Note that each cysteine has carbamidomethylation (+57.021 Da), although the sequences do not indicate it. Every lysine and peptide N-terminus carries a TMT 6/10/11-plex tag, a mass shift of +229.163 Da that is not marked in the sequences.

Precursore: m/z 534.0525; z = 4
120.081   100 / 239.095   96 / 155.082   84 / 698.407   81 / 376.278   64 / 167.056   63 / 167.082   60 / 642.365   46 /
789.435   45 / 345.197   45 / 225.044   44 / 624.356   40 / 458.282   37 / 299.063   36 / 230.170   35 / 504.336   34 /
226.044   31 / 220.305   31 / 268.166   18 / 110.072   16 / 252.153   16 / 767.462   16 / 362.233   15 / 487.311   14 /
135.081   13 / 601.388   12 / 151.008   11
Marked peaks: 376.278 is y1 +K, 504.336 is y2 +Q, 601.388 is y3 +P, 345.197 is b1 +D, 458.282 is b2 +L, 642.365 is b4 +PS, 789.435 is b5 +F, 487.311 is y2-17, 767.462 is y5-98, 624.356 is b4-18, 155.082 is int PG, 268.166 is int PGL, 120.081 is imm(F), 230.170 is cleaved tag
Best hit: DLPSFLVPGLPS[Phospho]PQK (prob. 99%)
Modified residues: phosphorylation on S12; Chemical formula: C91[13C]8H160N19[15N]2O28P; Explained intensity: 53%; Backbone bonds with an ion: 7 of 14; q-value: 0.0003; Source protein: Capping protein-inhibiting regulator of actin dynamics (Cracd, Q5PR69); Organism: Mus musculus; Neutral mass: 2132.181 Da; Order not shown by the fragments: P3-S4, L6-S12

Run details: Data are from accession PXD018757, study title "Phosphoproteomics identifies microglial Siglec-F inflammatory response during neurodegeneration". Sample from Mus musculus. The sample: method: TMT labelled, phosphopeptide enrichment, LC-MS/MS. Digest: trypsin. Ion dissociation was performed by HCD.